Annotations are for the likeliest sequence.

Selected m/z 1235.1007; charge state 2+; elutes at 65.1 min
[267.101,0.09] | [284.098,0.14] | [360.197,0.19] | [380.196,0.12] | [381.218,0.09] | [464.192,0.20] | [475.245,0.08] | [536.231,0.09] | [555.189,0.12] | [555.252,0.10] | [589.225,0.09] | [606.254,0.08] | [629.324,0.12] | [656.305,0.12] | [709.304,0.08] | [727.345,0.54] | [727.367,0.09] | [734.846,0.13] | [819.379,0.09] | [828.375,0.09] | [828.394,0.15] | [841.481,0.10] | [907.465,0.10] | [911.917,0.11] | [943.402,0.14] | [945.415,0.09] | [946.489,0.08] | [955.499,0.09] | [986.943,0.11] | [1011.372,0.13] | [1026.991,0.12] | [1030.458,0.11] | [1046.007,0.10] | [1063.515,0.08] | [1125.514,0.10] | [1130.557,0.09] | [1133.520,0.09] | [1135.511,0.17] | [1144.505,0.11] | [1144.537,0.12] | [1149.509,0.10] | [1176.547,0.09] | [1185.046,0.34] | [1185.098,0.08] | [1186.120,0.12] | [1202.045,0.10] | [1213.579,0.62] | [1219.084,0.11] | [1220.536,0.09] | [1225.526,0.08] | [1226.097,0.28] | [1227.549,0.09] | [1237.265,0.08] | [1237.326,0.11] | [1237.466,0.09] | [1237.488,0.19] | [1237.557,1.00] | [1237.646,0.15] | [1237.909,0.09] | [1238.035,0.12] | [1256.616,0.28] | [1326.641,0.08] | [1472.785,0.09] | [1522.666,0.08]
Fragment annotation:
360.197  y3
380.196  b3
656.305  b5
727.345  b6
828.394  b7
907.465  y16^2+
943.402  b8
1030.458  b9
1125.514  b10-18
1213.579  y10
1226.097  precursor-18^2+
1256.616  b11
1326.641  y11
Interpretation: EHIEFATDSLLPEQEQEINAR
Estimated confidence: high
Formula: C106H165N29O39; Calculated mass: 2468.1819 Da; Precursor mass error: +2.0 ppm; Explained intensity: 31%; Backbone bonds with an ion: 9 of 20; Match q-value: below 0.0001; Order not shown by the fragments: E1-I3, E4-F5, P12-I18, N19-R21

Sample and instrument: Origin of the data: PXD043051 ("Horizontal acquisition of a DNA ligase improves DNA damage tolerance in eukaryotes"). The sample material stems from Adineta vaga. Sample details: material: whole animal soluble protein extract. Cleaved with trypsin. Mass spectrometer used: timsTOF Pro.